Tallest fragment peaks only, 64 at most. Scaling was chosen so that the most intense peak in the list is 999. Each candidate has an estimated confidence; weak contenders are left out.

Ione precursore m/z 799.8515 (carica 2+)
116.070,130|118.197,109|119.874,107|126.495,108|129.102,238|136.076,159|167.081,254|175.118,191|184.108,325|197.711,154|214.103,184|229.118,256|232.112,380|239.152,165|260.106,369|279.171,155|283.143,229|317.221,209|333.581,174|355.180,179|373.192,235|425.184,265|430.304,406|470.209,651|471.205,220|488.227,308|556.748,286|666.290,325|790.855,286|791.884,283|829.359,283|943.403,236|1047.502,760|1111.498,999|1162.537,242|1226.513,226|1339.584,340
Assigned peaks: 175.118 is y1 +R; 666.290 is y6; 829.359 is y7 +Y; 943.403 is y8 +N; 1111.498 is y10 +PA; 1226.513 is y11 +D; 1339.584 is y12 +L; 260.106 is b2 +QM; 373.192 is b3 +L; 355.180 is b3-18; 470.209 is b4-18; 232.112 is a2; 790.855 is prec-18(2+); 229.118 is internal LD; 283.143 is internal PAN; 136.076 is imm Y
ID: QMLDPANYGTGM[Oxidation]ER (0.99)
Monoisotopic mass: 1597.6865 Da
Explained intensity: 51%
Cleavages seen: 7 of 13
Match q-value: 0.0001
From protein: Proliferation marker protein Ki-67 (MKI67, P46013)
Location: 2048-2061
Species: Homo sapiens
Measured neutral mass: 1597.688 Da

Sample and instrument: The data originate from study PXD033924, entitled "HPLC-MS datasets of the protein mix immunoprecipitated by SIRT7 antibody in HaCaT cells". Organism(s): Homo sapiens. Protease for the digest: trypsin. Instrument: Orbitrap Fusion, HCD.